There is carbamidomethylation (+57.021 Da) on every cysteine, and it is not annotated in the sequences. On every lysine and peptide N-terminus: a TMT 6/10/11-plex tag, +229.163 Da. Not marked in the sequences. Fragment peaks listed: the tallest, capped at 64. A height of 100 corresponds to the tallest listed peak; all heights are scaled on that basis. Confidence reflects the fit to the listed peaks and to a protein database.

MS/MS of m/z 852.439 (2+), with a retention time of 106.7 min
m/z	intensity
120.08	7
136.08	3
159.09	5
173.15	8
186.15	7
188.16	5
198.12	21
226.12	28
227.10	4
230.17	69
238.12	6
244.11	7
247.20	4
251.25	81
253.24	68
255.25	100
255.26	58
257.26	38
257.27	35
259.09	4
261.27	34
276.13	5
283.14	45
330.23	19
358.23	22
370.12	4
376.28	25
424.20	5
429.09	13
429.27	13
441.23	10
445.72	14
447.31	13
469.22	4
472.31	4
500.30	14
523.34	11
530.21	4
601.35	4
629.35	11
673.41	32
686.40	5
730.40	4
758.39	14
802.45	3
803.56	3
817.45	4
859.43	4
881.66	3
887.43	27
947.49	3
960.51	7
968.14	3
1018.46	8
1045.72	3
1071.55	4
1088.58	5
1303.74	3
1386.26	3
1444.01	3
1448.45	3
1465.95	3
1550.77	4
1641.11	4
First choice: QAAEEEMYFK [almost certain, 99%]
Modified residues: only the fixed ones
Monoisotopic mass: 1702.8642 Da
Explained intensity: 27%
Backbone bonds with an ion: 9 of 9
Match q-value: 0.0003
Order not shown by the fragments: none
Fragment annotation: 120.08 immonium F | 136.08 immonium Y | 230.17 tag ion | 330.23 a1 | 358.23 b1 | 376.28 y1 | 429.27 b2 | 472.31 a3 | 500.30 b3 | 523.34 y2 | 601.35 a4 | 629.35 b4 | 686.40 y3 | 730.40 a5 | 758.39 b5 | 817.45 y4 | 887.43 b6 | 1018.46 b7

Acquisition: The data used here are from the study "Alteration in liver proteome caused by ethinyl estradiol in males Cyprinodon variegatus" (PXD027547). Sample: Cyprinodon variegatus. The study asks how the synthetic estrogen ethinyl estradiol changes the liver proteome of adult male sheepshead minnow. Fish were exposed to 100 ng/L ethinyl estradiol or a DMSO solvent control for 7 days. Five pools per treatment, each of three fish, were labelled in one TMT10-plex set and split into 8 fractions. Sample details: run type: fraction series; material: liver; sex: male; TMT mix: 5 ethinyl estradiol 100 ng/L pools and 5 solvent control (DMSO) pools; time: 7 days exposure. Enzyme used for proteolysis: trypsin. Acquisition instrument: LTQ Orbitrap Elite.